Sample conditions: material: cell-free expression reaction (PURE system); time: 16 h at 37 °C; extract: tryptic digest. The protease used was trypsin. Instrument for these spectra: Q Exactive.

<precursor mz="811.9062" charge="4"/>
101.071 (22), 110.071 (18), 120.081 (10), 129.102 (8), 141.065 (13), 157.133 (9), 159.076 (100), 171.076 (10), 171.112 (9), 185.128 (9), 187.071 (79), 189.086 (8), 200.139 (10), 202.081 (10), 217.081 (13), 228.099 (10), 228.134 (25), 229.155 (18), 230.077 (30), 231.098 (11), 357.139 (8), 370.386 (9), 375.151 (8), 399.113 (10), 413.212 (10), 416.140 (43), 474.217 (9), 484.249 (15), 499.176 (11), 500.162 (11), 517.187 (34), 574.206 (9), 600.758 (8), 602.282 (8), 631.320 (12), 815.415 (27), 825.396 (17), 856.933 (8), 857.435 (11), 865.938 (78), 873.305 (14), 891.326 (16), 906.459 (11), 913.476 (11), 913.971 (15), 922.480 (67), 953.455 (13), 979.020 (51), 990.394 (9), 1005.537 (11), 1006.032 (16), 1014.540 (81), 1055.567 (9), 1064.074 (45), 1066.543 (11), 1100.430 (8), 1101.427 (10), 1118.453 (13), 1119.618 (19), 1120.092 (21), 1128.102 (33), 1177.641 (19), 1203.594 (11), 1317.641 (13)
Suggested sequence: DANDTGSTEVQVALLTAQINHLQGHFAEHK [near certain]
PTMs: none | Explained intensity: 88% | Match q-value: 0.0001
Fragment assignments: 101.07 Q immonium; 110.07 H immonium; 120.08 F immonium; 129.10 y1-18; 157.13 internal AL-28; 159.08 a2; 171.08 internal ST-18; 171.11 internal VA; 185.13 internal AL; 187.07 b2; 189.09 internal ST; 200.14 internal VQ-28; 202.08 internal ND-28; 217.08 internal DT; 228.13 internal VQ; 230.08 internal ND; 231.10 internal TE; 375.15 internal GSTE; 399.11 b4-17; 413.21 y3; 416.14 b4; 484.25 y4; 499.18 b5-18; 500.16 b5-17; 517.19 b5; 574.21 b6; 631.32 y5; 815.42 y14^2; 825.40 y7; 856.93 y15-18^2; 857.44 y15-18^2 13C; 865.94 y15^2; 891.33 b9; 913.48 y16-18^2; 913.97 y16-17^2; 922.48 y16^2; 953.46 y8; 979.02 y17^2; 990.39 b10; 1005.54 y18-18^2; 1006.03 y18-17^2; 1014.54 y18^2; 1055.57 y19-17^2; 1064.07 y19^2; 1066.54 y9; 1101.43 b11-17; 1118.45 b11; 1128.10 y20^2; 1177.64 y21^2; 1203.59 y10; 1317.64 y11